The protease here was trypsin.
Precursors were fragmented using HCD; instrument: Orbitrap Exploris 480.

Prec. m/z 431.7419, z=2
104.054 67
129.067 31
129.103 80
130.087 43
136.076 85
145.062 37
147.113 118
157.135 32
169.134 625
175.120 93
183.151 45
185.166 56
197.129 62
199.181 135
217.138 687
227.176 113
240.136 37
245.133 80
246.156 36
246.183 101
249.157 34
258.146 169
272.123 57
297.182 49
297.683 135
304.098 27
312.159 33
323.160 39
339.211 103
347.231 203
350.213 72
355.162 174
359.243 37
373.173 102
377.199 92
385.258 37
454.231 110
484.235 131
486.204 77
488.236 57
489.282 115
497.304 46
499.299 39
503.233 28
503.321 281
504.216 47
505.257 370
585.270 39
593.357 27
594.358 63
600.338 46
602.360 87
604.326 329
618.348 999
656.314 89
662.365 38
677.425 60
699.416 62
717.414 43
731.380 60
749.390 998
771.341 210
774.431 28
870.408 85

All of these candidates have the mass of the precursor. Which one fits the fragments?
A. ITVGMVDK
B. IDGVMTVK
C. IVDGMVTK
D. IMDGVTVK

Candidate D, IMDGVTVK.

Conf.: 99%
Labelled peaks: 147.113: y1; 246.183: y2; 347.231: y3; 503.321: y5; 618.348: y6; 749.390: y7; 245.133: b2; 129.103: y1-H2O; 130.087: y1-NH3; 600.338: y6-H2O; 731.380: y7-H2O; 217.138: a2; 240.136: int GVT-H2O; 258.146: int GVT; 272.123: int DGV; 304.098: int MDG; 373.173: int DGVT; 104.054: M immonium